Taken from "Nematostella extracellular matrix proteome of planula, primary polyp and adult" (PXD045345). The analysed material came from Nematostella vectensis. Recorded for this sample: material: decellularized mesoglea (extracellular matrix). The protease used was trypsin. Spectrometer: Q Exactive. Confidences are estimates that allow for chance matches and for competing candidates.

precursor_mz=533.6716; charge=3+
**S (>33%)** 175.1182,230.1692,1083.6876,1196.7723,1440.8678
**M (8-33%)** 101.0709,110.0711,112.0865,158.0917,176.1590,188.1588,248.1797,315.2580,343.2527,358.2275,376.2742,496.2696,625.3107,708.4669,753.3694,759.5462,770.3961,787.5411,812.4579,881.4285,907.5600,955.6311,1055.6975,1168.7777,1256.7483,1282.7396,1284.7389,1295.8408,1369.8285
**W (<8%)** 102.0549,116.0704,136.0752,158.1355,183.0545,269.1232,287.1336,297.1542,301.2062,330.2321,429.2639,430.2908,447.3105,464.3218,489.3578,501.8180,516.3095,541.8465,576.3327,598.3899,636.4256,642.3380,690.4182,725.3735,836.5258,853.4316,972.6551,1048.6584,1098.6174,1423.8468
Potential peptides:
1. (+229.16)-ISK(+229.16)PAQIVER - 99%
Modifications: a TMT 6/10/11-plex tag on the N-terminus and a TMT 6/10/11-plex tag on K3
Elemental formula: C66[13C]8H129N17[15N]2O19
Theoretical neutral mass: 1597.9921 Da
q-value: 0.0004
Protein match: Uncharacterized protein (NEMVEDRAFT_v1g190388, A7SJC7)
Observed mass: 1597.993 Da
Order not fixed by the main ion series: S2-K3, P4-A5
Ion assignments: {"tag ion": 230.1692, "y(1)": 175.1182, "b(6)": 1083.6876, "b(7)": 1196.7723, "y(9)": 1256.7483, "b(3)": 787.5411, "y(7)": 812.4579, "immonium Q": 101.0709, "b(5)": 955.6311, "a(3)": 759.5462, "b(8)": 1295.8408, "b(1)": 343.2527, "a(7)": 1168.7777, "a(1)": 315.2580, "a(6)": 1055.6975, "immonium R-17": 112.0865, "y(1)-17": 158.0917, "y(2)-17": 287.1336, "int(PAQ)": 297.1542, "immonium E": 102.0549, "y(4)": 516.3095}